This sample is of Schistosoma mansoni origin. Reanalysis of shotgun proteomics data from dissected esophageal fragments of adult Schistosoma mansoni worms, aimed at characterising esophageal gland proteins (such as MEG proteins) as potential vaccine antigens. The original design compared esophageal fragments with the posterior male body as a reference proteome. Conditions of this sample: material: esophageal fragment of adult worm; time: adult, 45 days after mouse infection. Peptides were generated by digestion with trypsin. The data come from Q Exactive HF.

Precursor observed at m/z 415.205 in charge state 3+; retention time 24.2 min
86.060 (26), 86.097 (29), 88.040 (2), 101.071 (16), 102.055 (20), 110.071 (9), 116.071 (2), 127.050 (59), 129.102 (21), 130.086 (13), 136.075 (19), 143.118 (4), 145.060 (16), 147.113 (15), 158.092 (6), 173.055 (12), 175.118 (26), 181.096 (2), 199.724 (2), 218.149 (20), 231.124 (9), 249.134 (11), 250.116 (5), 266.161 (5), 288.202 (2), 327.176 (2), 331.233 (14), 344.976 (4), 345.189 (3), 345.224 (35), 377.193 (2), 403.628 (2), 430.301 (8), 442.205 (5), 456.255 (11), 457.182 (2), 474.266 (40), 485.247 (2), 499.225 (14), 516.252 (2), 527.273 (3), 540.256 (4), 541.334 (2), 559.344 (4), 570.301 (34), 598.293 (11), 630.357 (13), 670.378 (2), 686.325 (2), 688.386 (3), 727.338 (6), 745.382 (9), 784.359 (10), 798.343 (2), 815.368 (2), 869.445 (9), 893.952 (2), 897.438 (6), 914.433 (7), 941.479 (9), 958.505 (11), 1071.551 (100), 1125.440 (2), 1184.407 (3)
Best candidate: GDP(ox)GRDGVEGIR (90%)
Modifications: oxidation on P3 | Chemical formula: C49H82N18O20 | Theoretical neutral mass: 1242.5953 Da | Backbone bonds with an ion: 8 of 11 | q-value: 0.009 | From protein: Fibrillar collagen NC1 domain-containing protein (G4VFE1) | Protein positions: 152-163 | Organism: Schistosoma mansoni | Precursor neutral mass: 1242.593 Da | Residues whose order the peaks leave open: G1-D2, G4-R5, G7-V8
Explained peaks:
imm(L/I): 86.097
imm(D): 88.040
imm(E): 102.055
a2+: 145.060
y1-NH3+: 158.092
b2+: 173.055
y1+: 175.118
b5++: 250.116
y2+: 288.202
internal P(ox)GR: 327.176
y3+: 345.224
internal DP(ox)GR: 442.205
y4-H2O+: 456.255
y4+: 474.266
b5+: 499.225
y10-H2O++: 527.273
internal P(ox)GRDGV: 598.293
y6+: 630.357
y7+: 745.382
y9-NH3+: 941.479
y9+: 958.505
y10+: 1071.551